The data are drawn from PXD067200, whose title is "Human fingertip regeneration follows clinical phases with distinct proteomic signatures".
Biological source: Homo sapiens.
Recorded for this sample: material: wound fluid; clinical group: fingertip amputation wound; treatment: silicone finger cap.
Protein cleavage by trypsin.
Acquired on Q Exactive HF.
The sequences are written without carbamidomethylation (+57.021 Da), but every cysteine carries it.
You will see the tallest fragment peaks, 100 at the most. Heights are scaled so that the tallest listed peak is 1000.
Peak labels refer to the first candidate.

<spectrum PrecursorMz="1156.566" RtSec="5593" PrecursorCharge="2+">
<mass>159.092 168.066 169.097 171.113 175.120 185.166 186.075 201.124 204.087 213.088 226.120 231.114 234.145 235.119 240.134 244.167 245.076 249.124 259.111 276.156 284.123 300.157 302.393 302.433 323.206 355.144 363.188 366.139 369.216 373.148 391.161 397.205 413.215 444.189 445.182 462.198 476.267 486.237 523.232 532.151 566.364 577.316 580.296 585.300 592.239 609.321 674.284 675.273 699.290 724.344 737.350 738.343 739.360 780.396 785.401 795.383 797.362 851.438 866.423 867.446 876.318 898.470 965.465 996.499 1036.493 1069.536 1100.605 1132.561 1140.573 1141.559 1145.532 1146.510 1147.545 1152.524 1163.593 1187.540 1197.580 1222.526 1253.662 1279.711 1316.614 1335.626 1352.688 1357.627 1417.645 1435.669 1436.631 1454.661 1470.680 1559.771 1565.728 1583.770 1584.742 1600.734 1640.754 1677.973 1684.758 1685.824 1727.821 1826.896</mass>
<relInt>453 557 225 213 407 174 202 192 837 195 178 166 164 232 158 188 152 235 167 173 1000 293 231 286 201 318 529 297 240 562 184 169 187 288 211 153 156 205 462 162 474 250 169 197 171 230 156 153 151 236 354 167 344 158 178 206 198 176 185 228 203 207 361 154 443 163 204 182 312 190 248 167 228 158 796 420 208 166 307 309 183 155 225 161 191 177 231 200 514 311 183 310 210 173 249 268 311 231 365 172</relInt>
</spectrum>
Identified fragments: [(739.360, "y7"), (996.499, "y10"), (1197.580, "y12"), (1470.680, "y14"), (1583.770, "y15"), (1727.821, "y17"), (1826.896, "y18"), (171.113, "b2"), (300.157, "b3"), (486.237, "b4"), (585.300, "b5"), (1316.614, "b12"), (1147.545, "precursor-H2O^2"), (159.092, "immonium W")]
Best match: GLEWVSGISWNSGSIGYADSVK
Match probability: 0.90
Modified residues: none; Elemental formula: C104H154N26O34; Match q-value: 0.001; Protein: Immunoglobulin heavy variable 3-9 (IGHV3-9, P01782); Position in protein: 63-84; Stretches of unproven order: G1-L2, S6-G7, S9-W10, N11-S12, G13-I15, G16-K22